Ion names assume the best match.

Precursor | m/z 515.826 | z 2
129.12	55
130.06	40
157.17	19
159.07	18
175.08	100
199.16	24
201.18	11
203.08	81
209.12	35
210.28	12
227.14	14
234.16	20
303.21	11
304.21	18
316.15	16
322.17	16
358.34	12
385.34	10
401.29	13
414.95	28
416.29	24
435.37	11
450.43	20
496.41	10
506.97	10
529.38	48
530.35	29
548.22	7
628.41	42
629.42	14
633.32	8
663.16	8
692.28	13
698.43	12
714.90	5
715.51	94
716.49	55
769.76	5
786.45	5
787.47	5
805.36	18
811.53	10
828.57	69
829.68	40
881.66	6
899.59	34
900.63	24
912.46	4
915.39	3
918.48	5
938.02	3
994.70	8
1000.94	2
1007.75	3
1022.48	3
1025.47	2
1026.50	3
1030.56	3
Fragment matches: y1-H2O+ (157.17); y1+ or a2+ (175.08); b2+ (203.08); y2+ (303.21); b3+ (316.15); y6++ (358.34); y7++ (414.95); y3+ (416.29); y8++ (450.43); precursor-H2O++ (506.97); y4+ (529.38); y5+ (628.41); y5+ isotope (629.42); y6-NH3+ (698.43); y6+ (715.51); y6+ isotope (716.49); y7-NH3+ (811.53); y7+ (828.57); y7+ isotope (829.68); y8-H2O+ (881.66); y8+ (899.59); y8+ isotope (900.63)
Ranked matches:
* MALSVLLKR, 0.99
Modified residues: none; Explained intensity: 63%; Backbone bonds with an ion: 7 of 8; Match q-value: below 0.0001; Protein: Protein MON2 homolog (MON2, Q7Z3U7); Position in protein: 1606-1614; Organism: Homo sapiens; Observed mass: 1029.637 Da; Order not shown by the fragments: K8-R9

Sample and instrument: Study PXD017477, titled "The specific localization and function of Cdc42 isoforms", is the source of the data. The origin of the sample is Homo sapiens. Cleavage enzyme: trypsin. Measured on Orbitrap Fusion (HCD). MS2 resolution: low (0.5 m/z tolerance).